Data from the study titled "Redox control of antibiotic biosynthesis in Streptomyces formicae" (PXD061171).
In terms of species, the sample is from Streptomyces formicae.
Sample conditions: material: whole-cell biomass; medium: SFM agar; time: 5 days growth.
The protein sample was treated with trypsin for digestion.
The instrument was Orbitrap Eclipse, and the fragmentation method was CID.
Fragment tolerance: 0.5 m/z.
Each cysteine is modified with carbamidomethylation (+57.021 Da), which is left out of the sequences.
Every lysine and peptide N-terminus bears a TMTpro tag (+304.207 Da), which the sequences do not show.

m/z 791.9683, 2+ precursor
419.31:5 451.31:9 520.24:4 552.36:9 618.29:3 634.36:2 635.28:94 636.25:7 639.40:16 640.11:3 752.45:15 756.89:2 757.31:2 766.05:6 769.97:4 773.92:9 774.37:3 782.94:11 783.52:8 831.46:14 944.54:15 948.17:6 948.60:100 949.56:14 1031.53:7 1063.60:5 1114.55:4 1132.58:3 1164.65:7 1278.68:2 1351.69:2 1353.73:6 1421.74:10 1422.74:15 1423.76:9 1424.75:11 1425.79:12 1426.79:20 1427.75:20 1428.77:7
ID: NTDPVLSTK (0.99)
Theoretical neutral mass: 1581.9223 Da | Cleavages seen: 7 of 8 | From protein: Ig-like domain repeat protein (KY5_3740, A0A291QB17) | Organism: Streptomyces formicae | Measured neutral mass: 1581.922 Da | Order not fixed by the main ion series: P4-V5
Interpreted peaks:
419.31 5 b_1
451.31 9 y_1
520.24 4 b_2
552.36 9 y_2
618.29 3 b_3-NH3
634.36 2 unknown
635.28 94 b_3
636.25 7 b_3 isotope
639.40 16 y_3
640.11 3 unknown
752.45 15 y_4
756.89 2 unknown
757.31 2 unknown
766.05 6 unknown
769.97 4 unknown
773.92 9 unknown
774.37 3 unknown
782.94 11 precursor-H2O 2+
783.52 8 unknown
831.46 14 b_5
944.54 15 b_6
948.17 6 unknown
948.60 100 y_6
949.56 14 y_6 isotope
1031.53 7 b_7
1063.60 5 y_7
1114.55 4 b_8-H2O
1132.58 3 b_8
1164.65 7 y_8
1278.68 2 unknown
1351.69 2 unknown
1353.73 6 unknown
1421.74 10 unknown
1422.74 15 unknown
1423.76 9 unknown
1424.75 11 unknown
1425.79 12 unknown
1426.79 20 unknown
1427.75 20 unknown
1428.77 7 unknown